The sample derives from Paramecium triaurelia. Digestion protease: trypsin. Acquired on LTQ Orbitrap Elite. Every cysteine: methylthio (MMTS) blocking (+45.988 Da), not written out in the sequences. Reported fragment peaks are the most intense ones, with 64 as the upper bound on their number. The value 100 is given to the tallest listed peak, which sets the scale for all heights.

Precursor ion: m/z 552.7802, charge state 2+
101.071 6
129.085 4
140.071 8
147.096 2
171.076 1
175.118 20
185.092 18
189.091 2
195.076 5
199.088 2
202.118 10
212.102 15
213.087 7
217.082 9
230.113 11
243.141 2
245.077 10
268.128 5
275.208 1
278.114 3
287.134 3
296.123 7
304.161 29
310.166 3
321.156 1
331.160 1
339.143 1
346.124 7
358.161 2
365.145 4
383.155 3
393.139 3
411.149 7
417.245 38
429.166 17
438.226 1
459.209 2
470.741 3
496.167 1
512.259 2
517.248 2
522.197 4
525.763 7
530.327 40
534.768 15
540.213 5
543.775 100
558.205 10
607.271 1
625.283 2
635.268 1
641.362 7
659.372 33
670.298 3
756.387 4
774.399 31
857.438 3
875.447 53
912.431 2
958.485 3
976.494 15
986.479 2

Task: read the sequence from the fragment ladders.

The precursor m/z of 552.7802 at charge 2+ translates to a neutral mass of 1103.546 Da.

y ladder (C-terminus first), start = water + proton (19.018):
y1 175.118: +156.100 = R
y2 304.161: +129.043 = E
y3 417.245: +113.084 = L/I
y4 530.327: +113.082 = L/I
y5 659.372: +129.045 = E
y6 774.399: +115.027 = D
y7 875.447: +101.048 = T
y8 976.494: +101.047 = T
The whole peptide (MH+) lies 128.06 above the last y ion, matching Q

Series: b; read from: N-terminus; start: a proton (1.007):
b2 230.113: +229.106 = perhaps Q + T (order unknown)
b3 331.160: +101.047 = T

matched_peptide = QTTDELIER; calculated_mass = 1103.546 Da. Telling L from I takes more than these masses.

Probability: 0.99
Peaks accounted for: 101.071 [a1], 175.118 [y1], 202.118 [a2], 212.102 [b2-H2O], 213.087 [b2-NH3], 217.082 [int(TD)], 230.113 [b2], 245.077 [int(DE)], 287.134 [y2-NH3], 304.161 [y2], 331.160 [b3], 346.124 [int(TDE)], 358.161 [int(DEL)], 417.245 [y3], 429.166 [b4-NH3], 438.226 [y7²⁺], 459.209 [int(TDEL)], 530.327 [y4], 543.775 [parent-H2O²⁺], 558.205 [b5-NH3], 641.362 [y5-H2O], 659.372 [y5], 670.298 [b6-H2O], 756.387 [y6-H2O], 774.399 [y6], 857.438 [y7-H2O], 875.447 [y7], 912.431 [b8-H2O], 958.485 [y8-H2O], 976.494 [y8]